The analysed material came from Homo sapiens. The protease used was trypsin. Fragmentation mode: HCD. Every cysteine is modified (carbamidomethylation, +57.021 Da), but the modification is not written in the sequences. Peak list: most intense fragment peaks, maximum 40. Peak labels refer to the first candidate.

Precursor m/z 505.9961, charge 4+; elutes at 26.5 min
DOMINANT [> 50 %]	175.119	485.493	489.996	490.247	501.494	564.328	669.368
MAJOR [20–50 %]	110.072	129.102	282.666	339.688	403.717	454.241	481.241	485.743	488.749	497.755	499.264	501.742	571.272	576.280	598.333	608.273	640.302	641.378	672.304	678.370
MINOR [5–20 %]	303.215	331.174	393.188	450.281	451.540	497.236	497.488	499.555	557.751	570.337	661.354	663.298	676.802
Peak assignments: 175.119 = y(1) +R | 303.215 = y(2) +K | 450.281 = y(3) +F | 564.328 = y(5) +GG | 282.666 = y(5)++ | 678.370 = y(6) +N | 339.688 = y(6)++ | 557.751 = y(10)++ | 608.273 = y(11)++ +T | 676.802 = y(12)++ +H | 451.540 = y(12)+++ | 499.264 = b(5) | 598.333 = b(6) +V | 669.368 = b(7) +A | 403.717 = b(8)++ +H | 454.241 = b(9)++ +T | 497.755 = b(10)++ +S | 571.272 = b(11)++ +M[Oxidation] | 672.304 = b(13)++ +SD | 661.354 = y(6)-NH3 | 331.174 = y(6)-NH3++ | 576.280 = y(11)-CH4SO++ | 488.749 = b(10)-H2O++ | 663.298 = b(13)-H2O++ | 570.337 = a(6) | 489.996 = precursor-CH4SO++++ | 501.494 = precursor-H2O++++ | 501.742 = precursor-NH3++++ | 110.072 = Imm-H | 490.247 = precursor-CH4SO++++ iso1
Matches:
1) RAPSSVAHTSM[Oxidation]SDNGGFKR, 99%
PTMs: oxidation on M11
Chemical formula: C82H133N29O29S
Error: +0.4 ppm
Bonds covered: 12 of 18
Protein match: U5 small nuclear ribonucleoprotein TSSC4 (TSSC4, Q9Y5U2)
Neutral mass: 2019.955 Da
Residues the ladder does not order: R1-S5, S12-D13